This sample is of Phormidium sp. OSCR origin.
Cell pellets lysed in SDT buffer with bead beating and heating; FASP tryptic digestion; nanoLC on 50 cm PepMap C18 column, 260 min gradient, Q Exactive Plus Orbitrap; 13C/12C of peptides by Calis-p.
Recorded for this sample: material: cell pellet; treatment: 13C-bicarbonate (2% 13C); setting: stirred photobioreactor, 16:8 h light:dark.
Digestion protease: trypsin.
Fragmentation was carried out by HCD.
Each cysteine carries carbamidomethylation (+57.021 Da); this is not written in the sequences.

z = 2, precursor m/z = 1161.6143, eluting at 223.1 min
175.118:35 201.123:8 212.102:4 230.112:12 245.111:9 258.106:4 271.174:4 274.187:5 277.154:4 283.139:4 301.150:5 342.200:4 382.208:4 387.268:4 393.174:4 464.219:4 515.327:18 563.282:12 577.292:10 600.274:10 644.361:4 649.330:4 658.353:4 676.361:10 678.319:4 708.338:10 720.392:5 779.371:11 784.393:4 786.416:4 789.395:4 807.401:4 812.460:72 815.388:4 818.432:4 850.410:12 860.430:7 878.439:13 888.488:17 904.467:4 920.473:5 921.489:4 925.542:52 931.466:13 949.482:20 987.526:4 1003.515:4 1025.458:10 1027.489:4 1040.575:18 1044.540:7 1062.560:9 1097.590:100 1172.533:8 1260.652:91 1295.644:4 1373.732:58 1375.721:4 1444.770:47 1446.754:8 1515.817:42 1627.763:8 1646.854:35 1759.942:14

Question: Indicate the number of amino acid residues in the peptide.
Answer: Residue count: 21.

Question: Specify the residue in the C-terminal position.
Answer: Arginine, R.

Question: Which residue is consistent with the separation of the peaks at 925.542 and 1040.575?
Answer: The step is 115.033; aspartate (D) has residue mass 115.027 and matches it.

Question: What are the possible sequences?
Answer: VATQYLMAALYGDLPAEQLVR, 99%

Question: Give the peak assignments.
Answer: y10 1097.590 | y11 1260.652 | y7 812.460 | y12 1373.732 | y8 925.542 | y13 1444.770 | y14 1515.817 | y15 1646.854 | y1 175.118 | b9 949.482 | y9 1040.575 | y4 515.327 | y16 1759.942 | b8 878.439 | b9-H2O 931.466 | internal TQ 230.112 | b5 563.282 | b6 676.361 | b10 1062.560 | b10-H2O 1044.540 | b8-H2O 860.430 | internal ATQ 301.150 | y2 274.187 | internal ATQ-H2O 283.139 | y5 644.361 | b4-H2O 382.208 | internal TQ-H2O 212.102 | y3 387.268 | internal EQ 258.106 | b7-H2O 789.395 | internal YL 277.154 | b6-H2O 658.353 | b7 807.401 | internal TQY 393.174

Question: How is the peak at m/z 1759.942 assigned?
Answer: Ion: y16. m/z: 1759.942. Corresponds to the last 16 residues (LMAALYGDLPAEQLVR), charge 1+.

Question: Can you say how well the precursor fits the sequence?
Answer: By calculation the m/z is 1161.6118, which means an error of +2.2 ppm.